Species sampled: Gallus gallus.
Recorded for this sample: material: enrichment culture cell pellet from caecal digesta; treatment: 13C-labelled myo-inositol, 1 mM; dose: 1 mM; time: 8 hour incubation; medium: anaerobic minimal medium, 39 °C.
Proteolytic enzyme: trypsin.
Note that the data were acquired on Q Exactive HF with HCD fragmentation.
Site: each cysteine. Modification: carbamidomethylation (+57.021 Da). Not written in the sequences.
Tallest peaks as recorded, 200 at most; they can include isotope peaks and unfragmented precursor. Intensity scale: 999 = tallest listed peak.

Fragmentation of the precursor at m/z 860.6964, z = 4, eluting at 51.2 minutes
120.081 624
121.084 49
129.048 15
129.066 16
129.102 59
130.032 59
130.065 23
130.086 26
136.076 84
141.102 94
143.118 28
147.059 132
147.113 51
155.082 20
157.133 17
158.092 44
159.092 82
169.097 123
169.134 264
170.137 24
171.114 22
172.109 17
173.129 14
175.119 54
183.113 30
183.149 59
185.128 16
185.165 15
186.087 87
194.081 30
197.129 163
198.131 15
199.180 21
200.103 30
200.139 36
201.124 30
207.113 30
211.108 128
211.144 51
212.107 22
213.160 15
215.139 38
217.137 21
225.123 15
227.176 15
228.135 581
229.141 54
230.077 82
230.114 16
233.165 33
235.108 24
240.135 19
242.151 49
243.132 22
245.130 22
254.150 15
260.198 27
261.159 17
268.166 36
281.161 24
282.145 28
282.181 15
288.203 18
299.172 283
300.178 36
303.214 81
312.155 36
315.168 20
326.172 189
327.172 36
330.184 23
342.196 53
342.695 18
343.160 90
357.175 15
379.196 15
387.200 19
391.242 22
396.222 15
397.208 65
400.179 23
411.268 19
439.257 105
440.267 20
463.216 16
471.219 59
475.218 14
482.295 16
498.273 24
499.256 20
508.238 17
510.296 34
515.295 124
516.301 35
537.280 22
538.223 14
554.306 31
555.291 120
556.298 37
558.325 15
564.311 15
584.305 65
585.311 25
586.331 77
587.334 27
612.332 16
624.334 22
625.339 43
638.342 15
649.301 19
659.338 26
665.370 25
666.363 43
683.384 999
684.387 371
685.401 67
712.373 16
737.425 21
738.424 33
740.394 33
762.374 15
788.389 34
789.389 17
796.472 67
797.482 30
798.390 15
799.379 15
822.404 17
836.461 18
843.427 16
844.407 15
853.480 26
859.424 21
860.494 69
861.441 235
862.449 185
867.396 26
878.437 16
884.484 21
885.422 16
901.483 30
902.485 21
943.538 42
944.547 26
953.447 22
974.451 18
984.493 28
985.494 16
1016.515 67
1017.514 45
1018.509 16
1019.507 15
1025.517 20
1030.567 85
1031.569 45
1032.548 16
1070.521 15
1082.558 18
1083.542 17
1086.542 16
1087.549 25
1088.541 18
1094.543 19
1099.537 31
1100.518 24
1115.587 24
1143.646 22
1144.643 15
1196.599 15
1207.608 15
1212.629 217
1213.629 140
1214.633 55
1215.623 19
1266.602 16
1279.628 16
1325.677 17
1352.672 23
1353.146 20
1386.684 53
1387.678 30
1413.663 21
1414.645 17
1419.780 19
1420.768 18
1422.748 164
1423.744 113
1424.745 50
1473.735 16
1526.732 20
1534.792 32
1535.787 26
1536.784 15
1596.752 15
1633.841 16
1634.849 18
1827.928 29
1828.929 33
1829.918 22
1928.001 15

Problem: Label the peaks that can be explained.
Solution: 147.113 -> y1, 303.214 -> y2, 515.295 -> y4, 586.331 -> y5, 683.384 -> y6, 342.196 -> y6++, 796.472 -> y7, 943.538 -> y8, 1030.567 -> y9, 1143.646 -> y10, 1534.792 -> y13, 1827.928 -> y16, 228.135 -> b2, 299.172 -> b3, 396.222 -> b4, 624.334 -> b6, 737.425 -> b7, 884.484 -> b8, 1086.542 -> b10, 129.102 -> y1-H2O, 130.086 -> y1-NH3, 498.273 -> y4-NH3, 665.370 -> y6-H2O, 666.363 -> y6-NH3, 211.108 -> b2-NH3, 281.161 -> b3-H2O, 282.145 -> b3-NH3, 379.196 -> b4-NH3, 1196.599 -> b21-H2O++, 200.139 -> a2, 141.102 -> AP-CO internal, 169.097 -> AP internal, 169.134 -> PV-CO internal, 172.109 -> QA-CO internal, 173.129 -> LS-CO internal, 183.113 -> LS-H2O internal, 183.149 -> IP-CO internal, 197.129 -> PV internal, 200.103 -> QA internal, 201.124 -> LS internal, 207.113 -> FS-CO internal, 211.144 -> IP internal, 215.139 -> EL-CO internal, 225.123 -> EL-H2O internal, 233.165 -> LF-CO internal, 235.108 -> FS internal, 242.151 -> LQ internal, 243.132 -> EL internal, 261.159 -> LF internal, 268.166 -> APV internal, 282.181 -> IPA internal, 326.172 -> PVE internal, 397.208 -> APVE internal, 439.257 -> PVEL internal, 463.216 -> LFSD internal, 537.280 -> PAPDR internal, 120.081 -> imm. F, 159.092 -> imm. W, 121.084 -> imm. F isotope, 170.137 -> PV-CO internal isotope, 198.131 -> PV internal isotope, 300.178 -> b3 isotope, 327.172 -> PVE internal isotope, 342.695 -> y6++ isotope, 516.301 -> y4 isotope, 587.334 -> y5 isotope, 684.387 -> y6 isotope, 944.547 -> y8 isotope, 1031.569 -> y9 isotope, 1144.643 -> y10 isotope, 1535.787 -> y13 isotope, 1536.784 -> y13 2nd isotope, 1828.929 -> y16 isotope, 1829.918 -> y16 2nd isotope

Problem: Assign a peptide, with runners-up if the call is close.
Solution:
- VQAPVELFSDWLQVGHVDEFLSFIPAPDRK (0.99)

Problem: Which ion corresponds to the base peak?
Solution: m/z 683.384 is labelled y6, which refers to the last 6 residues (PAPDRK), charge 1+.